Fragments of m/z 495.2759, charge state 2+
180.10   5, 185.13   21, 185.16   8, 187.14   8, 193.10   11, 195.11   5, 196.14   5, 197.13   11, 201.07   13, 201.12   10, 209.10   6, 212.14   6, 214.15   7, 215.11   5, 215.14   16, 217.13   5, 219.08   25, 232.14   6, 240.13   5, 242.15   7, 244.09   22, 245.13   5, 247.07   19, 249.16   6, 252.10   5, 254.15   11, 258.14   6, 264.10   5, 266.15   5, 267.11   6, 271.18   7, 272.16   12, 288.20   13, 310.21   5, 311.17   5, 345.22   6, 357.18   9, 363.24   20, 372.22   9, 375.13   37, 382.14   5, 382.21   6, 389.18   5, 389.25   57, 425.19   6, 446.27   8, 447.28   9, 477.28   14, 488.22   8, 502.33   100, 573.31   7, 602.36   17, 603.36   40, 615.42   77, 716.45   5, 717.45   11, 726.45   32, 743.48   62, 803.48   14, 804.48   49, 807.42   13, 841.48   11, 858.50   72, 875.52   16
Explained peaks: 288.20 is y2 +LR; 389.25 is y3 +T; 502.33 is y4 +I; 615.42 is y5 +L; 743.48 is y6 +Q; 858.50 is y7 +D; 247.07 is b2 +MD; 375.13 is b3 +Q; 488.22 is b4 +L; 271.18 is y2-NH3; 372.22 is y3-NH3; 726.45 is y6-NH3; 363.24 is y6-H2O^2; 841.48 is y7-NH3; 219.08 is a2; 187.14 is int(IT-CO); 197.13 is int(IT-H2O); 214.15 is int(QL-CO); 215.14 is int(IT); 242.15 is int(QL); 244.09 is int(DQ); 357.18 is int(DQL)
Candidate peptides:
1. MDQLITLR, 99%
Modifications: none
Monoisotopic mass: 988.5376 Da
Mass error: -0.3 ppm
Explained intensity: 60%
Taxon: Chlorobaculum tepidum
Stretches of unproven order: L7-R8
Further peaks fit a co-eluting peptide: LASLGVTLGR (2+), giving 185.13 is b2; 232.14 is y2; 272.16 is b3; 345.22 is y3; 446.27 is y4; 602.36 is y6

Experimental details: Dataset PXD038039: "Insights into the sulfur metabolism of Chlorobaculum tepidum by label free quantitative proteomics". Sampled organism(s): Chlorobaculum tepidum TLS. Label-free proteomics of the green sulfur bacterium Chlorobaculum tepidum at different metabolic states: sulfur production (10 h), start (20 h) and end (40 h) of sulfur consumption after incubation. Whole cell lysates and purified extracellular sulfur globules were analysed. Conditions of this sample: material: whole cell lysate; time: 40 hours post incubation. Proteolysis was carried out with trypsin. Frag. method: HCD.